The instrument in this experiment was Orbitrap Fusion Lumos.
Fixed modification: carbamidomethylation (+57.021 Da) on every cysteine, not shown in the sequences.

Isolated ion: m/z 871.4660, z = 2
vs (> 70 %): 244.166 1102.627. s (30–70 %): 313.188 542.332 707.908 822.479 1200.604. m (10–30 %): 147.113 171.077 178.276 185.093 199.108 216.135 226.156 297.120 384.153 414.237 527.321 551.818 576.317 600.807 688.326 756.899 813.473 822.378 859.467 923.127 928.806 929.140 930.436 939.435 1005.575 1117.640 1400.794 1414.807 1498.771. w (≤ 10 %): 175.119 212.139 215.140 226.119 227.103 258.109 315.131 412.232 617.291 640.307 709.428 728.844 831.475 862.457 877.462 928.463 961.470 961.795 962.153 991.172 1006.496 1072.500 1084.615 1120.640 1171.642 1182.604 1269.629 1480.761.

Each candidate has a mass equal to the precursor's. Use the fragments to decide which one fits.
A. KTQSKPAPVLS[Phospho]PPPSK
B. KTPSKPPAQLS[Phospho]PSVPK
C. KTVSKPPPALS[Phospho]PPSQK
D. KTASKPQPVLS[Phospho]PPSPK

B. Looking at matched b and y ions, we get 2 for A, 10 for B, 2 for C and 4 for D.

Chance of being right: 99%
Fragment ions: 1102.627: y(11)-H3PO4, 244.166: y(2), 313.188: int(PSK), 822.479: parent-H3PO4++, 1200.604: y(11), 542.332: b(5), 707.908: y(14)-H3PO4++, 1400.794: b(14)-H3PO4, 527.321: y(5), 226.156: y(2)-H2O, 216.135: int(SK), 1005.575: y(10)-H3PO4, 1117.640: b(11)-H3PO4, 1414.807: y(14)-H3PO4, 147.113: y(1), 414.237: b(4), 1498.771: b(14), 756.899: y(14)++, 199.108: int(TP), 551.818: y(11)-H3PO4++, 185.093: int(PS), 600.807: y(11)++, 1480.761: b(14)-H2O, 862.457: parent-H2O++, 212.139: b(2)-H2O, 1182.604: y(11)-H2O, 1006.496: y(9), 709.428: y(7)-H3PO4